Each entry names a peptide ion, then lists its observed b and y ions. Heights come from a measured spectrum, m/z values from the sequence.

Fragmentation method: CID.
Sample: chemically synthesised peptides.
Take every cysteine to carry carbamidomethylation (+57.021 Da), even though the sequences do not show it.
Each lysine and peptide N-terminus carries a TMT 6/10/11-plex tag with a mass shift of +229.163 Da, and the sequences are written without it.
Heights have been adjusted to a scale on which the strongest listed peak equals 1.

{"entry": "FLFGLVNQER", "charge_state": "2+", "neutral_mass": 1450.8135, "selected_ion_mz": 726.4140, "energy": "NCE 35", "mass": [304.162,377.239,432.220,490.323,546.263,637.391,645.331,694.413,758.416,807.497,815.437,906.565,962.505,1020.608,1075.589,1148.667,1277.709], "int": [0.02,0.66,0.05,0.55,0.12,0.48,0.17,0.28,0.10,0.66,0.68,0.60,1.00,0.20,0.87,0.13,0.40], "label": ["y2","b1","y3","b2","y4","b3","y5","b4","y6","b5","y7","b6","y8","b7","y9","b8","b9"]}

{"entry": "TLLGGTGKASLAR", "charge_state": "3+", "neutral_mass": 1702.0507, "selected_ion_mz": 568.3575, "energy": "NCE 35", "mass": [175.119,246.156,331.218,359.240,437.787,444.302,446.272,466.298,516.822,517.309,545.333,557.386,573.843,593.882,614.407,629.400,630.385,671.429,672.916,686.927,729.458,764.977,772.477,1146.679], "int": [0.16,0.03,0.25,0.03,0.19,0.34,0.09,0.12,0.16,0.16,0.12,0.41,0.28,0.34,0.16,0.25,0.47,0.16,0.47,0.50,0.56,1.00,0.59,0.06], "label": ["y1","y2","b1","y3","y6++","b2","y4","y7++","y8++","y5","y9++","b3","y10++","b8++","b4","b9++","y11++","b5","b10++","y12++","b11++","b12++","b6","y10"]}

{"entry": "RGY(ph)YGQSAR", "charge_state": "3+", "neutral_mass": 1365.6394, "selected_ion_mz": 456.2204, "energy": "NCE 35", "mass": [175.119,193.639,222.150,231.127,246.156,333.188,341.169,343.665,386.271,425.197,461.247,462.684,491.195,517.737,518.268,561.253,596.771,681.331,686.322,849.386,906.407,924.361,981.383], "int": [0.63,0.10,0.18,0.08,0.12,0.49,0.22,0.47,0.10,0.93,0.09,0.14,0.15,1.00,0.97,0.50,0.41,0.20,0.08,0.02,0.07,0.03,0.09], "label": ["y1","b1++","b2++","y4++","y2","y3","y6++","b3++","b1","b4++","y4","y7++","y8++","b6++","y5","b7++","b8++","y6","b3","b4","b5","y7","y8"]}

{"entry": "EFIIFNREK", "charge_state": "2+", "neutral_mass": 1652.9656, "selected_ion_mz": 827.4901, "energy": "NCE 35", "mass": [359.213,376.276,505.318,506.281,518.311,574.853,619.365,639.856,648.387,661.419,732.449,775.462,879.518,922.531,993.561,1035.615,1148.699,1149.662,1278.704,1295.767], "int": [0.34,0.22,0.16,0.46,0.04,0.11,0.60,0.14,1.00,0.11,0.41,0.19,0.16,0.43,0.10,0.54,0.30,0.25,0.26,0.40], "label": ["b1","y1","y2","b2","y6++","y7++","b3","b8++","y8++","y3","b4","y4","b5","y5","b6","y6","y7","b7","b8","y8"]}

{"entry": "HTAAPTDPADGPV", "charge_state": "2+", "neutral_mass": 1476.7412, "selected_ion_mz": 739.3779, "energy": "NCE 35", "mass": [215.139,272.160,367.229,387.187,462.243,468.277,510.769,539.314,546.288,555.277,603.801,610.351,632.312,670.304,680.838,707.404,808.451,868.405,923.478,939.442,1010.479,1091.568,1111.527,1206.595,1263.617], "int": [0.03,0.04,0.02,0.02,0.05,0.02,0.02,0.10,0.04,0.69,0.48,0.40,0.20,0.05,0.08,0.04,0.08,0.25,1.00,0.07,0.01,0.12,0.01,0.18,0.16], "label": ["y2","y3","b1","y4","b7++","b2","b8++","b3","b9++","y6","b10++","b4","b11++","y7","b12++","b5","b6","y9","b7","y10","y11","b9","y12","b10","b11"]}

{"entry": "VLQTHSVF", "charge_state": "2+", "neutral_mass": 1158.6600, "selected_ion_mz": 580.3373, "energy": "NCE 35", "mass": [404.748,442.323,448.264,489.246,497.798,570.381,671.429,808.488], "int": [0.21,0.01,0.61,1.00,0.27,0.05,0.09,0.06], "label": ["b5++","b2","b6++","y4","b7++","b3","b4","b5"]}

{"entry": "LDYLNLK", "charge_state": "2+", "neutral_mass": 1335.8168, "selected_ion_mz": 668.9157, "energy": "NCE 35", "mass": [343.254,376.276,458.281,489.360,603.403,621.345,716.487,734.429,848.472,879.550,961.556,994.577], "int": [0.14,0.24,0.96,0.17,0.33,0.25,0.25,0.22,0.26,1.00,0.20,0.39], "label": ["b1","y1","b2","y2","y3","b3","y4","b4","b5","y5","b6","y6"]}